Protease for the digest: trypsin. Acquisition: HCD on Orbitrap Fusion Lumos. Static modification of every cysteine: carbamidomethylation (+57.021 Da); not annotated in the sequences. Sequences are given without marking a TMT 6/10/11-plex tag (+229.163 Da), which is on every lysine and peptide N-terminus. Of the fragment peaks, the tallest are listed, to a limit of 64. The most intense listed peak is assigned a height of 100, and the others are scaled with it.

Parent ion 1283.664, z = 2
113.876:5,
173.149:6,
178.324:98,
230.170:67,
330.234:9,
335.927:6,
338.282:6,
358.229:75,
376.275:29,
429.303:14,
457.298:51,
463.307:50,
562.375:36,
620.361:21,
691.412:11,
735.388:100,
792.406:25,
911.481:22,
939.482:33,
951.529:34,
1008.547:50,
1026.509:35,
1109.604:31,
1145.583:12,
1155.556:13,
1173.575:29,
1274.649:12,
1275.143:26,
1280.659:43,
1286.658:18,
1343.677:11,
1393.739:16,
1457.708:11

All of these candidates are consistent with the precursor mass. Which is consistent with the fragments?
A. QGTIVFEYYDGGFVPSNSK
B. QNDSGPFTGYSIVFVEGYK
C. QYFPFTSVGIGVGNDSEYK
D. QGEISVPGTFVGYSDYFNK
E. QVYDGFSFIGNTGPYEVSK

Best fit: E
Per candidate, the matched b and y ions number 3 for A, 2 for B, 2 for C, 2 for D and 20 for E.

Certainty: almost certain, 99%
Annotation: 230.17: intact tag | 330.23: a1 | 358.23: b1 | 376.28: y1 | 429.30: a2 | 457.30: b2 | 463.31: y2 | 562.38: y3 | 620.36: b3 | 691.41: y4 | 735.39: b4 | 792.41: b5 | 911.48: a6 | 939.48: b6 | 951.53: y6 | 1008.55: y7 | 1026.51: b7 | 1109.60: y8 | 1145.58: a8 | 1155.56: b8-H2O | 1173.58: b8 | 1274.65: precursor-H2O(2+) | 1275.14: precursor-NH3(2+) | 1280.66: y10 | 1286.66: b9 | 1343.68: b10 | 1393.74: y11 | 1457.71: b11